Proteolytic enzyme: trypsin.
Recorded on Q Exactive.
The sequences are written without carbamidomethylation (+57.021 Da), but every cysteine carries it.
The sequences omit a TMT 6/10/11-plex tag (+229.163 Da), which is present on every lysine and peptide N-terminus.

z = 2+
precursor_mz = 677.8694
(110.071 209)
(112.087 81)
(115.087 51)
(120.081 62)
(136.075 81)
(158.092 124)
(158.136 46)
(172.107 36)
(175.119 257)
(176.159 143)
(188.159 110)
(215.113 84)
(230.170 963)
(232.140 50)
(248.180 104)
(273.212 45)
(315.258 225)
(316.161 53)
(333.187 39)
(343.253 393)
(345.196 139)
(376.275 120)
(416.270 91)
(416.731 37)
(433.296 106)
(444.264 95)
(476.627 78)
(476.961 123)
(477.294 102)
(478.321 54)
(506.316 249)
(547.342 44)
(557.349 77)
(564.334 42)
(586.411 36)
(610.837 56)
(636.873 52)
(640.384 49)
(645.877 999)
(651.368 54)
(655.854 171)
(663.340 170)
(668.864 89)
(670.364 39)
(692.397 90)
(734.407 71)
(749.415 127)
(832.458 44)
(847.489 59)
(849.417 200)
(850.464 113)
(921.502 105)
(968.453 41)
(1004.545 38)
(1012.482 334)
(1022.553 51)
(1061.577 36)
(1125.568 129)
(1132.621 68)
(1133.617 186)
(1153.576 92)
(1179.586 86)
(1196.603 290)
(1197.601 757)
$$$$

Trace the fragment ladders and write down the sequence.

Neutral mass 1353.724 Da (precursor m/z 677.8694, 2+).

Reading the y ions from the C-terminus, with water plus a proton (19.018) as the start:
y1 175.119: +156.101 = R
y2 232.140: +57.021 = G
y3 333.187: +101.047 = T
y ion 663.340: +330.153 = unidentified residues
y ion 849.417: +186.077 = W
y ion 1012.482: +163.065 = Y
What is left from the last y ion to MH+: 342.25 = L/I with the terminal +229.16

b ladder (N-terminus first), start = proton (1.007):
b1 343.253: +342.246 = L/I with the terminal +229.16
b2 506.316: +163.063 = Y
b3 692.397: +186.081 = W
b4 749.415: +57.018 = G
b5 850.464: +101.049 = T
b6 921.502: +71.038 = A
b7 1022.553: +101.051 = T
Going from the last b ion to the whole peptide (MH+ minus water): 314.17 = unidentified residues

The spectrum is assigned to LYWGTATTGR, calculated mass 1353.724 Da. Caveat: nothing in these steps tells L from I.

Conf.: very strong, 99%
Fragment ions: 175.119 is y1, 232.140 is y2, 333.187 is y3, 663.340 is y7, 849.417 is y8, 1012.482 is y9, 343.253 is b1, 506.316 is b2, 692.397 is b3, 749.415 is b4, 850.464 is b5, 921.502 is b6, 1022.553 is b7, 158.092 is y1-NH3, 215.113 is y2-NH3, 316.161 is y3-NH3, 832.458 is b5-H2O, 1004.545 is b7-H2O, 315.258 is a1, 478.321 is a2, 668.864 is precursor-H2O^2, 112.087 is imm R-NH3, 136.075 is imm Y, 230.170 is cleaved tag